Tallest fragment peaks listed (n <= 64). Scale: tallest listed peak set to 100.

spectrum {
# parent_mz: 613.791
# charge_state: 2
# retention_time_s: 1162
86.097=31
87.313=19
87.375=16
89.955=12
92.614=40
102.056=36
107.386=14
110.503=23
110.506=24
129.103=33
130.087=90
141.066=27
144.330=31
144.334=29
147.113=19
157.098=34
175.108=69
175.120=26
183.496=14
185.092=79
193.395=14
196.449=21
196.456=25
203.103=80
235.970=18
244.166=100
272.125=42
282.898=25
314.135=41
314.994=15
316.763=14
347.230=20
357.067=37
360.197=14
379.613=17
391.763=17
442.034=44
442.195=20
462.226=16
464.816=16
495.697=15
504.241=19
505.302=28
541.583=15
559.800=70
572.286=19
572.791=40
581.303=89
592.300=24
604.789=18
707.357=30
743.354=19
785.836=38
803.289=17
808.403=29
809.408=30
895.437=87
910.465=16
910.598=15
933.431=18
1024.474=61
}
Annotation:
ion	m/z
y1	147.113
y3	347.230
y5	505.302
y7	707.357
y8	808.403
y9	895.437
y10	1024.474
b2	203.103
y1-H2O	129.103
y1-NH3	130.087
b2-H2O	185.092
b3-H2O	314.135
a2	175.108
precursor-H2O²⁺	604.789
immonium L/I	86.097
immonium E	102.056
Peptide call: TTESTSDSASLK
Estimated confidence: confident, 99%
Other candidates: n/a
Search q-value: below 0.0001 | Protein: Beta/gamma crystallin 'Greek key' domain-containing protein (A0A671WJC7) | Protein positions: 610-621 | Taxon: Sparus aurata | Precursor neutral mass: 1225.567 Da | Residues whose order the peaks leave open: S6-D7, S8-A9, S10-L11

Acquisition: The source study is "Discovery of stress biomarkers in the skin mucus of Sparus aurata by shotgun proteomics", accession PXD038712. The sample analysed here came from Sparus aurata. Conditions of this sample: material: skin mucus; treatment: hypoxia. Digestion enzyme: trypsin. Recorded on Q Exactive.